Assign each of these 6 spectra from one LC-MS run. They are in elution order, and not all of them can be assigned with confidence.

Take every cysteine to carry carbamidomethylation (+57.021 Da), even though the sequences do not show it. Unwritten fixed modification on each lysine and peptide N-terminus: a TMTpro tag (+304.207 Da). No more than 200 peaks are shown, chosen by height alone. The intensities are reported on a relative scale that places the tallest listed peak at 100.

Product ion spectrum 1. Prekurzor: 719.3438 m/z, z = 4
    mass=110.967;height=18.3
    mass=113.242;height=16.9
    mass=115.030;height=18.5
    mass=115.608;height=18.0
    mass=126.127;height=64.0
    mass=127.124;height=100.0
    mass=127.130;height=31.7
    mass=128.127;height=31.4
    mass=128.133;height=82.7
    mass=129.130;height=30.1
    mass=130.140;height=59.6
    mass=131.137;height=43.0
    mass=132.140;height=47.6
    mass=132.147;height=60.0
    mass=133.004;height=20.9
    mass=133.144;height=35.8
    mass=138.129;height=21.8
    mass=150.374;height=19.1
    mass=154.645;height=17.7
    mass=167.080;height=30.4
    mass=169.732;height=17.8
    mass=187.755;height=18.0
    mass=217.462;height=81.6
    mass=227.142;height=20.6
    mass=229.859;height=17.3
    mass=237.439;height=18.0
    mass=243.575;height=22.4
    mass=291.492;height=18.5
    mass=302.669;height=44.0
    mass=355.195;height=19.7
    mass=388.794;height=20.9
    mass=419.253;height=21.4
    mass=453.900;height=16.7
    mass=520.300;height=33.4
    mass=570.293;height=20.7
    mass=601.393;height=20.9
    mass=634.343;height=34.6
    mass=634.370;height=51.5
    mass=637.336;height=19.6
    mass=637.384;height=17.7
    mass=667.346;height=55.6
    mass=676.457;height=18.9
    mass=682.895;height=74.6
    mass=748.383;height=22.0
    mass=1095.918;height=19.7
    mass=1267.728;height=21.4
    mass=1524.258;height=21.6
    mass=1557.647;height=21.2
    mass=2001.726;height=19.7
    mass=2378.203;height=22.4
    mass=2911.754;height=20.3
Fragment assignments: 419.253: b1, 520.300: b2, 634.343: b3, 748.383: b4, 570.293: y5-H3PO4, 667.346: y6-H3PO4, 1267.728: y9-H3PO4, 634.370: y9-H3PO4(2+), 682.895: y10-H3PO4(2+), 126.127: reporter, 127.124: reporter, 127.130: reporter, 128.127: reporter, 128.133: reporter, 129.130: reporter, 130.140: reporter, 131.137: reporter, 132.140: reporter, 132.147: reporter, 133.144: reporter
ID: NTNNNQS[Phospho]PSAPPAKPPS[Phospho]TQR (about even); else NTNNNQS[Phospho]PSAPPAKPPST[Phospho]QR (less likely); else NTNNNQSPS[Phospho]APPAKPPS[Phospho]TQR (less likely); else NTNNNQSPS[Phospho]APPAKPPST[Phospho]QR (less likely)
Positional isomers that this scan does not fully resolve.
Protein match: A-kinase anchor protein 4 (AKAP4, Q5JQC9)

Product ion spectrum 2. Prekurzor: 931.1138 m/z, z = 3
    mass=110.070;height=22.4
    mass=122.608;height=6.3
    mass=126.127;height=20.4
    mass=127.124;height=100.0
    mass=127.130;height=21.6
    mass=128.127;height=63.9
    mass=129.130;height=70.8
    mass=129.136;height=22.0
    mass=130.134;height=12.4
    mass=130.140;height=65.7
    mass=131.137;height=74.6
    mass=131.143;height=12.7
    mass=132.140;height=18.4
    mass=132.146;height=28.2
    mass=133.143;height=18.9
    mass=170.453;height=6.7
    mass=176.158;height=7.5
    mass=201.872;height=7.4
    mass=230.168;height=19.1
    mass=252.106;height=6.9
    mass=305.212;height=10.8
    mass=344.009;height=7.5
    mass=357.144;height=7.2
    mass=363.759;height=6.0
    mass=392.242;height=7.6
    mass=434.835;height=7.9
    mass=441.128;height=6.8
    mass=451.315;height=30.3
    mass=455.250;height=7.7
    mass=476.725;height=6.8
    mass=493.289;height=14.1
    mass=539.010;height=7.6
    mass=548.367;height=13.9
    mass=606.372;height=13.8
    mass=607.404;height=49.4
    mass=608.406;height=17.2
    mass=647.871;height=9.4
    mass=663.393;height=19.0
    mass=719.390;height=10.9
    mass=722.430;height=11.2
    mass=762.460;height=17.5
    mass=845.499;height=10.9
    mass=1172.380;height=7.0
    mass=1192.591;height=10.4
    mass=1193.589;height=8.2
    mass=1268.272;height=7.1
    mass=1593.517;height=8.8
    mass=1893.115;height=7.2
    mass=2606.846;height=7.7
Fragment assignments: 451.315: y1, 392.242: b1, 663.393: b4, 548.367: a3, 126.127: reporter, 127.124: reporter, 127.130: reporter, 128.127: reporter, 129.130: reporter, 129.136: reporter, 130.134: reporter, 130.140: reporter, 131.137: reporter, 131.143: reporter, 132.140: reporter, 132.146: reporter, 133.143: reporter
ID: SALSS[Phospho]ELS[Phospho]LVGDTTGDTLEK (less likely); else SALSS[Phospho]ELSLVGDTTGDT[Phospho]LEK (less likely); else SALSS[Phospho]ELSLVGDTT[Phospho]GDTLEK (less likely); else SALSS[Phospho]ELSLVGDT[Phospho]TGDTLEK (less likely)
Positional isomers that this scan does not fully resolve.

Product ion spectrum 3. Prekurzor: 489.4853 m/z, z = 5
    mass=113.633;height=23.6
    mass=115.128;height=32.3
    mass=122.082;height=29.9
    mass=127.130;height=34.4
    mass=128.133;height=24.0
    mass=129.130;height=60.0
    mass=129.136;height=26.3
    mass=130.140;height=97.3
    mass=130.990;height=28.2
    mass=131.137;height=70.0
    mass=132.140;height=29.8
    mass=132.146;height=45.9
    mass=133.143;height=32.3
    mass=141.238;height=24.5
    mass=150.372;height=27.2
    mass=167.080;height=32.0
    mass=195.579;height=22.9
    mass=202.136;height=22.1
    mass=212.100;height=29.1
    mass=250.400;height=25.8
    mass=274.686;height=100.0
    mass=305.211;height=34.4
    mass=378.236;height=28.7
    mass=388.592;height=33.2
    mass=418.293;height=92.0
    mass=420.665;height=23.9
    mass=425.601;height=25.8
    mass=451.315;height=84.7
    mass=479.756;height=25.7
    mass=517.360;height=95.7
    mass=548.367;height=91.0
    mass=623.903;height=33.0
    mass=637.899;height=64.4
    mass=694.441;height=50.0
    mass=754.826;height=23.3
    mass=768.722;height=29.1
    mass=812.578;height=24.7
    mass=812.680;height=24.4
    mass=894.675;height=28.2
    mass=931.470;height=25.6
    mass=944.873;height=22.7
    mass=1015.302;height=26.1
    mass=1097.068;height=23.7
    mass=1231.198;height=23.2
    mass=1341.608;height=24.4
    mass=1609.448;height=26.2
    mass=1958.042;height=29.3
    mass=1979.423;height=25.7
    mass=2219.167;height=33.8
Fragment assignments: 451.315: y1, 548.367: y2, 274.686: y2(2+), 418.293: b1, 517.360: b2, 637.899: b7-H3PO4(2+), 694.441: b8-H3PO4(2+), 212.100: internal PN, 305.211: tag ion, 127.130: reporter, 128.133: reporter, 129.130: reporter, 129.136: reporter, 130.140: reporter, 131.137: reporter, 132.140: reporter, 132.146: reporter, 133.143: reporter
ID: LVAGKS[Phospho]QIQAPNPK (highly likely)
Theoretical neutral mass: 2442.4181 Da
Precursor error: -11.4 ppm
Explained intensity: 56%
Protein match: Semenogelin-1 (SEMG1, P04279)
Order taken from the database: A3-N12

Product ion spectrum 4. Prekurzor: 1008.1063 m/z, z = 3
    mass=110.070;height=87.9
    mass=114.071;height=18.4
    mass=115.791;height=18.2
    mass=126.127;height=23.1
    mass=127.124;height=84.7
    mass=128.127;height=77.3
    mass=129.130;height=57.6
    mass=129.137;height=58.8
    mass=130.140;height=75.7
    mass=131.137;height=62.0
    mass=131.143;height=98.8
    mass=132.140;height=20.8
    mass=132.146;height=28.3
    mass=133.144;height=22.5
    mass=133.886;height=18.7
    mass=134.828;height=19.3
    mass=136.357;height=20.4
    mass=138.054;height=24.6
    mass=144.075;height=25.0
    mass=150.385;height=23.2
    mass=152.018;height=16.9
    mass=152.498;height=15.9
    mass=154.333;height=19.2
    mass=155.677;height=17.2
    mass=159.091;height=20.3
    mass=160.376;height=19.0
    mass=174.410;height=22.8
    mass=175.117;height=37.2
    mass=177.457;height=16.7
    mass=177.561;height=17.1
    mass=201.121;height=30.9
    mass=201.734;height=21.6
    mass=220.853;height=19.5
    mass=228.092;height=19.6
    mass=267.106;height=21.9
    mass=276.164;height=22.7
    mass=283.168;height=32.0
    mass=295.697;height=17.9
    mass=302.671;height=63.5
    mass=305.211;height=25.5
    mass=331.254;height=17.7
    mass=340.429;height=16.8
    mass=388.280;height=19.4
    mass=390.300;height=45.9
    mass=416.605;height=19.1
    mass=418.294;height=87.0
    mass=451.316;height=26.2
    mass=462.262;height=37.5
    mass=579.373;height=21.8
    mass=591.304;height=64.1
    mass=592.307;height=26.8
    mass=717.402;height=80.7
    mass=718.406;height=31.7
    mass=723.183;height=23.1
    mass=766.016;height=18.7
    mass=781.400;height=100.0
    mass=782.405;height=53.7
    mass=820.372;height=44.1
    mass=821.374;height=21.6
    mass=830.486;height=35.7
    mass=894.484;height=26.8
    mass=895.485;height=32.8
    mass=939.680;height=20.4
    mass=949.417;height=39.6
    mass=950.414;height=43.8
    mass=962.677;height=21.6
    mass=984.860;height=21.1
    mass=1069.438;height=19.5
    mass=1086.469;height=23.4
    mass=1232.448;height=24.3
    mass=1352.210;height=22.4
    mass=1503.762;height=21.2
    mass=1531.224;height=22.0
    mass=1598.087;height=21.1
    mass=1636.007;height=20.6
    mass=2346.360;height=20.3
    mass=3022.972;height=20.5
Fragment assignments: 175.117: y1, 276.164: y2, 462.262: y4, 591.304: y5, 820.372: y7, 949.417: y8, 1086.469: y9, 418.294: b1, 781.400: b4, 894.484: b5, 1069.438: y9-NH3, 717.402: b4-CH4SO, 830.486: b5-CH4SO, 390.300: a1, 110.070: imm H, 305.211: tag ion, 126.127: reporter, 127.124: reporter, 128.127: reporter, 129.130: reporter, 129.137: reporter, 130.140: reporter, 131.137: reporter, 131.143: reporter, 132.140: reporter, 132.146: reporter, 133.144: reporter, 592.307: y5 isotope, 718.406: b4-CH4SO isotope, 782.405: b4 isotope, 821.374: y7 isotope, 950.414: y8 isotope
ID: IM[Oxidation]TDIIS[Phospho]IGSDNEM[Oxidation]HENDESVTR (more likely than not); else IM[Oxidation]TDIISIGS[Phospho]DNEM[Oxidation]HENDESVTR (less likely)
Positional isomers that this scan does not fully resolve.
Protein match: Equatorin (EQTN, Q9NQ60)

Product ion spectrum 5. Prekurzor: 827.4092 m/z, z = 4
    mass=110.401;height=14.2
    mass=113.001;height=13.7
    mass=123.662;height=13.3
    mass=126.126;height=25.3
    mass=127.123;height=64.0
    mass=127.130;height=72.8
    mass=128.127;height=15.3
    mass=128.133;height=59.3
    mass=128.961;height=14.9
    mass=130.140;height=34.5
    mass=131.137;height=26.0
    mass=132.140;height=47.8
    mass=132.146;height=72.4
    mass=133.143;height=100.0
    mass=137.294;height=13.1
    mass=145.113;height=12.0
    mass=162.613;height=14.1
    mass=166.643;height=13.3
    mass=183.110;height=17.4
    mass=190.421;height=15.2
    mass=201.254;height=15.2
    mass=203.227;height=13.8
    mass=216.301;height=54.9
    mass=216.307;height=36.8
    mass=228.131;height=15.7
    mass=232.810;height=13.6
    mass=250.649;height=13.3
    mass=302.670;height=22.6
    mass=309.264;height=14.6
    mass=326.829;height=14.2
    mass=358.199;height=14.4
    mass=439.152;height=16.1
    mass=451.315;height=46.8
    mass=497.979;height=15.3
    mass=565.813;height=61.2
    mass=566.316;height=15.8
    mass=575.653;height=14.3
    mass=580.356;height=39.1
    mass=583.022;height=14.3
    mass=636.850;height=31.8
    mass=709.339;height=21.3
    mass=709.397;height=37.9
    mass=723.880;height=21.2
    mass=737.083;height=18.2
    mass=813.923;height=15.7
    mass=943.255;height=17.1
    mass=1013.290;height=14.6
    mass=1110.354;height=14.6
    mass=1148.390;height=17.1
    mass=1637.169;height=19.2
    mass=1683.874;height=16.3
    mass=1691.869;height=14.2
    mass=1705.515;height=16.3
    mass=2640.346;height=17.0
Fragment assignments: 451.315: y1, 580.356: y2, 709.397: y3, 565.813: b4(2+), 636.850: b6(2+), 723.880: b8(2+), 126.126: reporter, 127.123: reporter, 127.130: reporter, 128.127: reporter, 128.133: reporter, 130.140: reporter, 131.137: reporter, 132.140: reporter, 132.146: reporter, 133.143: reporter, 566.316: b4(2+) isotope
ID: DYKDAASSSSEGNLNLGS[Phospho]LEEK (about even); else DYKDAASSSS[Phospho]EGNLNLGSLEEK (less likely); else DYKDAASSS[Phospho]SEGNLNLGSLEEK (less likely)
Positional isomers that this scan does not fully resolve.
Protein match: A-kinase anchor protein 4 (AKAP4, Q5JQC9)

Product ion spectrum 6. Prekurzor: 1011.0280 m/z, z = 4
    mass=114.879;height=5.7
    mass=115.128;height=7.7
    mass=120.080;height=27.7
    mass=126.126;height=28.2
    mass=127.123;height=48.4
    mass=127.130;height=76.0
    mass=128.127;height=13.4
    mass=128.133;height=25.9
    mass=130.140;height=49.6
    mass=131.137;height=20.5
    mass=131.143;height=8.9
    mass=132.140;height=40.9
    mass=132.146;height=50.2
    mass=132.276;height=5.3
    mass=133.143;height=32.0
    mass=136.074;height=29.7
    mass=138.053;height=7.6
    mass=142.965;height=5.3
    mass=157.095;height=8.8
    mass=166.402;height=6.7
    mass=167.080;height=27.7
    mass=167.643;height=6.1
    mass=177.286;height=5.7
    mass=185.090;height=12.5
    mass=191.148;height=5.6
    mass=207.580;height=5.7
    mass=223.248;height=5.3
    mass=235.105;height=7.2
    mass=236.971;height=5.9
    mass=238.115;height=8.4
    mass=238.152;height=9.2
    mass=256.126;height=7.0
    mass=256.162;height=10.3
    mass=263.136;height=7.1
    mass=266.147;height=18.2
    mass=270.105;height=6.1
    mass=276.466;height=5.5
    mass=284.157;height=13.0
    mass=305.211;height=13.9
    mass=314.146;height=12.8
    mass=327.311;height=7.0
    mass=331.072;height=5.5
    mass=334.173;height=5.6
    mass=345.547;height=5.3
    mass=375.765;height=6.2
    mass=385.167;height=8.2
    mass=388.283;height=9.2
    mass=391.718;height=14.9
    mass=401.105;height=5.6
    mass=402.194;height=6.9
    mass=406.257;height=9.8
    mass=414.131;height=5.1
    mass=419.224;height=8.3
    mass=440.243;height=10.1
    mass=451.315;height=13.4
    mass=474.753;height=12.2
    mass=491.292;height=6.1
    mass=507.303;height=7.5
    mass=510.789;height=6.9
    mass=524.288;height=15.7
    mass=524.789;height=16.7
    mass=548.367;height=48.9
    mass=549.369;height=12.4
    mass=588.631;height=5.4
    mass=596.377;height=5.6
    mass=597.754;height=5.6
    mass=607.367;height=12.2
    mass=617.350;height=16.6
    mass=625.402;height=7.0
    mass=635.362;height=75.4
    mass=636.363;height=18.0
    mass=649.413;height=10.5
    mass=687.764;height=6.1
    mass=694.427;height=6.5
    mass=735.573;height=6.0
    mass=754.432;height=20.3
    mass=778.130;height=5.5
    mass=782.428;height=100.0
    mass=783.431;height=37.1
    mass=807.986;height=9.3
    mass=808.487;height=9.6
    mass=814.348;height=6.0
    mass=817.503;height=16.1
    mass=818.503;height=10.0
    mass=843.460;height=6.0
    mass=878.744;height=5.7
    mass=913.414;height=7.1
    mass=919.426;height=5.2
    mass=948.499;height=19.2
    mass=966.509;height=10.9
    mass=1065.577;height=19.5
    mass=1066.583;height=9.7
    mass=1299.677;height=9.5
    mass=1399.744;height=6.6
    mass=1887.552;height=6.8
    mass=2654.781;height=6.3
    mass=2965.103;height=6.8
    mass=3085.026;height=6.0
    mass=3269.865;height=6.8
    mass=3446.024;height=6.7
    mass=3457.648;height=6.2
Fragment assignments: 451.315: y1, 548.367: y2, 649.413: y3, 817.503: y5, 625.402: y6(2+), 406.257: b1, 507.303: b2, 635.362: b3, 782.428: b4, 966.509: b6, 1065.577: b7, 1299.677: b9, 617.350: b3-H2O, 948.499: b6-H2O, 607.367: a3, 754.432: a4, 157.095: internal VG, 167.080: internal PS-H2O, 185.090: internal PS, 235.105: internal YA, 263.136: internal VY, 266.147: internal PSV-H2O, 284.157: internal PSV, 334.173: internal VYA, 120.080: imm F, 136.074: imm Y, 305.211: tag ion, 126.126: reporter, 127.123: reporter, 127.130: reporter, 128.127: reporter, 128.133: reporter, 130.140: reporter, 131.137: reporter, 131.143: reporter, 132.140: reporter, 132.146: reporter, 133.143: reporter, 549.369: y2 isotope, 636.363: b3 isotope, 783.431: b4 isotope, 818.503: y5 isotope, 1066.583: b7 isotope
ID: TTQFPSVYAVPGT[Phospho]EQTEAVGGLSSKPATPK (less likely); else TTQFPSVYAVPGTEQT[Phospho]EAVGGLSSKPATPK (less likely); else TTQFPSVYAVPGTEQTEAVGGLSS[Phospho]KPATPK (less likely); else TTQFPSVYAVPGTEQTEAVGGLS[Phospho]SKPATPK (less likely)
Positional isomers that this scan does not fully resolve.
Protein match: Calcium-binding tyrosine phosphorylation-regulated protein (CABYR, O75952)

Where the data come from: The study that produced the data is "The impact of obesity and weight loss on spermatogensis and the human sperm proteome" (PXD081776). Source species: Homo sapiens. The proteins were cleaved with trypsin. The instrument was Q Exactive, and the fragmentation method was HCD.